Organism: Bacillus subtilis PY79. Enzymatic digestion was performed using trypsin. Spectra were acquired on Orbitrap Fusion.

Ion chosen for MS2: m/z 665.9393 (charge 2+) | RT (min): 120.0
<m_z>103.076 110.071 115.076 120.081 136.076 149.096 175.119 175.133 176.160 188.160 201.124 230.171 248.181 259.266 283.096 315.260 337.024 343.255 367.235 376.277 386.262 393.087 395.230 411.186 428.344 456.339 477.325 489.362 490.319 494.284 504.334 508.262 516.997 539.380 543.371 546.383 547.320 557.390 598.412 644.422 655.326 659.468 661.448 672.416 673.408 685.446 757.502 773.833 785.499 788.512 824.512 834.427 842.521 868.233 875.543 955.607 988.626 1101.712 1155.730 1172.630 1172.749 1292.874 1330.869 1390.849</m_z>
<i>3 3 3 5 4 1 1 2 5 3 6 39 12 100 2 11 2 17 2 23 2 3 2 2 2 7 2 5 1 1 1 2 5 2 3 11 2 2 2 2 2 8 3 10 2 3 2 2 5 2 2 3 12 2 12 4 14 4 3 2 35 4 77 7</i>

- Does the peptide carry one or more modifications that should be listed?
  Yes, report a TMT 6/10/11-plex tag on the N-terminus and a TMT 6/10/11-plex tag on K8.

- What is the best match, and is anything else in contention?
  [TMT6plex]-ILSELGIK[TMT6plex]
How sure: 99%

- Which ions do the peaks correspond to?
  376.277  y1
489.362  y2
546.383  y3
659.468  y4
788.512  y5
875.543  y6
988.626  y7
343.255  b1
456.339  b2
543.371  b3
672.416  b4
785.499  b5
842.521  b6
955.607  b7
824.512  b6-H2O
315.260  a1
428.344  a2
644.422  a4
757.502  a5
1330.869  precursor
230.171  whole tag

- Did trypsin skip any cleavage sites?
  It has none.

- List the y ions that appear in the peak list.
  y1, y2, y3, y4, y5, y6 and y7.

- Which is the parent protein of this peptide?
  Chorismate synthase (aroC, P31104), residues 151 to 158.